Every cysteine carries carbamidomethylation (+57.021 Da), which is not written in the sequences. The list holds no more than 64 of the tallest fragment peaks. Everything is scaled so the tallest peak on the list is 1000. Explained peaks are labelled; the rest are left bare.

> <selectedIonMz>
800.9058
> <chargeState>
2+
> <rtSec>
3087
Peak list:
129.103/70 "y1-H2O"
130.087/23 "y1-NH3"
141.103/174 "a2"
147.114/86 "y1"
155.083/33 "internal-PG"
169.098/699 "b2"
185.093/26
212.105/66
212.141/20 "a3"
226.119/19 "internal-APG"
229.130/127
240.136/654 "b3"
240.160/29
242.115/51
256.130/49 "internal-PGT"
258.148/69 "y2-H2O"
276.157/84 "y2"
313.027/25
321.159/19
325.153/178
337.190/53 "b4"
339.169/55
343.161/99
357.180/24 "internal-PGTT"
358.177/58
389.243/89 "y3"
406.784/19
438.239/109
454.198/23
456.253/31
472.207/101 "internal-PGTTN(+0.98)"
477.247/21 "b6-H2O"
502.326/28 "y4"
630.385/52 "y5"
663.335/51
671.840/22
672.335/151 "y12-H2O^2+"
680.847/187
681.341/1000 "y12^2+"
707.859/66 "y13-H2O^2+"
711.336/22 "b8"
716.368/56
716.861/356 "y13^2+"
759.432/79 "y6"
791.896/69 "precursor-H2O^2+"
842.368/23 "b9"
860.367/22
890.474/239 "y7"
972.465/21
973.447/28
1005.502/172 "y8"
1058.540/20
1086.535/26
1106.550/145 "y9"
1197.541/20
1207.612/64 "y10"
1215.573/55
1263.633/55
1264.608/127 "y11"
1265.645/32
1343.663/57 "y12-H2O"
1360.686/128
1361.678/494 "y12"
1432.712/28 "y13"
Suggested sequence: PAAPGTTN(+0.98)MEQLLEK (very strong, 99%)
PTMs: deamidation on N8
Calculated monoisotopic mass: 1599.7814 Da
Cleavages seen: 13 of 14
Protein match: Protein AF-17 (MLLT6, P55198)
Location: 695-709
Taxon: Homo sapiens
Neutral mass: 1599.797 Da
Stretches of unproven order: P1-A2

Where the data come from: Source organism: Homo sapiens. The spectra were recorded with HCD fragmentation.